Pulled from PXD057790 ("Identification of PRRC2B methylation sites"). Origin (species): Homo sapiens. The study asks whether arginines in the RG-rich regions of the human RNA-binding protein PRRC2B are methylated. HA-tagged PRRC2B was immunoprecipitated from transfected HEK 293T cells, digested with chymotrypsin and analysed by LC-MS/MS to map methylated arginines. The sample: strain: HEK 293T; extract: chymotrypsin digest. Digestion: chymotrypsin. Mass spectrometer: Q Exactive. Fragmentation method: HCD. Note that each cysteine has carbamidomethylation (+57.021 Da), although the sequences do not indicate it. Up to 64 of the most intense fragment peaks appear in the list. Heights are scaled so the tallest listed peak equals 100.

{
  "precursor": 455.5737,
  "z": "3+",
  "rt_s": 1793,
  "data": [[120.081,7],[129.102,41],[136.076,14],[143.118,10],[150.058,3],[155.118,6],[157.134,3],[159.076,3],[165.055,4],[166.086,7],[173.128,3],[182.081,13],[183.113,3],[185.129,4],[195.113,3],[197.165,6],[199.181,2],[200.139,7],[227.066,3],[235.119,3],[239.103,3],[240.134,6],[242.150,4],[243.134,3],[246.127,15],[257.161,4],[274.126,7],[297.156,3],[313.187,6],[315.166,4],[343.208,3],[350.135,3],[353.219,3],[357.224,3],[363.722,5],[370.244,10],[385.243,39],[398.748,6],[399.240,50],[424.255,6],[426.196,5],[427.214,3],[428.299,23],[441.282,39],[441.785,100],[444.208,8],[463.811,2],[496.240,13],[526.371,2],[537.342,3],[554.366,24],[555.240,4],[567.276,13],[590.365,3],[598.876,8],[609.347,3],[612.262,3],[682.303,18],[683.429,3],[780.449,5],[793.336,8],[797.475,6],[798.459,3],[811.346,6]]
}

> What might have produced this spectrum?
KQLALEDAKEGY
Confidence: very strong, 99%

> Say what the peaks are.
120.081 → b2-H2O²⁺
136.076 → Y immonium
182.081 → y1
239.103 → y2
240.134 → b2-NH3
257.161 → b2
313.187 → internal QLA
315.166 → internal DAK
350.135 → y3-H2O
353.219 → b3-NH3
370.244 → b3
424.255 → b4-NH3
441.282 → b4
444.208 → internal EDAK
496.240 → y4
526.371 → a5
537.342 → b5-NH3
554.366 → b5
567.276 → y5
682.303 → y6
793.336 → y7-H2O
811.346 → y7

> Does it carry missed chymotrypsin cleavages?
n = 2; after L3 and L5.

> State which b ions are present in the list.
b2, b3, b4 and b5.